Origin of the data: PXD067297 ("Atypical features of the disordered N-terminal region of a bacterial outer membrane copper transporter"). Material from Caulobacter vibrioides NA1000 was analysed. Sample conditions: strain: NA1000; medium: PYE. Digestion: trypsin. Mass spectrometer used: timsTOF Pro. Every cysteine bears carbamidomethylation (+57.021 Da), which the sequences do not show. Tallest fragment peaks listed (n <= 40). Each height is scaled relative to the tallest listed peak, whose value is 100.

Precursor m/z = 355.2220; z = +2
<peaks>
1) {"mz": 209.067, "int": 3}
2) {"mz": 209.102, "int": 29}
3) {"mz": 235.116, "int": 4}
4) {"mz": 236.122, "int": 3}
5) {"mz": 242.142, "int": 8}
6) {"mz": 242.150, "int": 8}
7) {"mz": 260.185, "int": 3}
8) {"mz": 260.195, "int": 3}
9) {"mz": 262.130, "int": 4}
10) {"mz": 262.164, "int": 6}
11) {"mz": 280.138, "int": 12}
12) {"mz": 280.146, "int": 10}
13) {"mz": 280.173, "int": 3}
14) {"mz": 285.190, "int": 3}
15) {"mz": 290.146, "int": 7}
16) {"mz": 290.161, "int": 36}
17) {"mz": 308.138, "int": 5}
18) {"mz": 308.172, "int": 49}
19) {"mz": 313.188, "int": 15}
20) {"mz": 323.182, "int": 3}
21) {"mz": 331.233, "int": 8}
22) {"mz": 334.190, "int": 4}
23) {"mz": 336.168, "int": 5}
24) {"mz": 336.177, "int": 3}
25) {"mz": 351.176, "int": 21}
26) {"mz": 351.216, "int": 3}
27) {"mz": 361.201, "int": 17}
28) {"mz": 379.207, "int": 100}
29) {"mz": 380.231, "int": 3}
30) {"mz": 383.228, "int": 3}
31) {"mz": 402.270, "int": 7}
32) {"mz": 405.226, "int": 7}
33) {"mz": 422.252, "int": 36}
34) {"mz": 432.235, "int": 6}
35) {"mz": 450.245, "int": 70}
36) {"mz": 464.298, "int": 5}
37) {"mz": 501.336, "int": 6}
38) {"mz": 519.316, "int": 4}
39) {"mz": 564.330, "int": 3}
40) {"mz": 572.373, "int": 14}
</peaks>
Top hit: HAVAALK
Estimated probability: 0.99
Mods: none
Elemental formula: C32H56N10O8
Organism: Caulobacter vibrioides
Observed mass: 708.429 Da
Order taken from the database: L6-K7
Matched peaks:
- b2, 209.10
- internal AVA, 242.15
- y2, 260.20
- a3, 280.17
- b3-H2O, 290.16
- b3, 308.17
- internal AVAA, 313.19
- y3, 331.23
- b4-H2O, 361.20
- b4, 379.21
- y4, 402.27
- a5, 422.25
- b5-H2O, 432.24
- b5, 450.25
- y5, 501.34
- y6, 572.37